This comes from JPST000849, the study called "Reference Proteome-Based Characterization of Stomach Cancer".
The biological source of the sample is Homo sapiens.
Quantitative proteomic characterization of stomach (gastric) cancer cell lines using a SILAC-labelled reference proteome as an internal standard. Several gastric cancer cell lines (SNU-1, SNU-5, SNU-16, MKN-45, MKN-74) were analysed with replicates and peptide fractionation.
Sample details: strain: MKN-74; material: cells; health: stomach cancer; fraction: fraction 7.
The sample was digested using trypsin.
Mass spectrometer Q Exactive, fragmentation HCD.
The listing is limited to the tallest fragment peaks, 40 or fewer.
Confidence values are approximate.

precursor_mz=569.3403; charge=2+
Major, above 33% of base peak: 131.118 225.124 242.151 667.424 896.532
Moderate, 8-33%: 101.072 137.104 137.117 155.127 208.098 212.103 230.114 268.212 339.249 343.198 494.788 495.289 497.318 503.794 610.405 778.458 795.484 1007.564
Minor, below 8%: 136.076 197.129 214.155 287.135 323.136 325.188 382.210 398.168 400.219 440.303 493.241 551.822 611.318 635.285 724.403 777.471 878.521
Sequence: LQTQGLGTALK[Label:13C(6)15N(2)]
Match confidence: 99%
Modifications: a heavy SILAC label on K11; Precursor error: +1.4 ppm; Backbone bonds with an ion: 8 of 10; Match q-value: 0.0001
Fragment assignments:
896.532 → y9+
242.151 → b2+
667.424 → y7+
225.124 → b2-NH3+
497.318 → y5+
155.127 → y1+
778.458 → y8-NH3+
503.794 → y10-H2O++
1007.564 → y10-NH3+
230.114 → int(QT)
795.484 → y8+
268.212 → y2+
343.198 → b3+
137.117 → y1-H2O+
339.249 → y3+
212.103 → int(QT-H2O)
610.405 → y6+
101.072 → imm Q
878.521 → y9-H2O+
214.155 → a2+
325.188 → b3-H2O+
287.135 → int(TQG)
777.471 → y8-H2O+
400.219 → int(TQGL)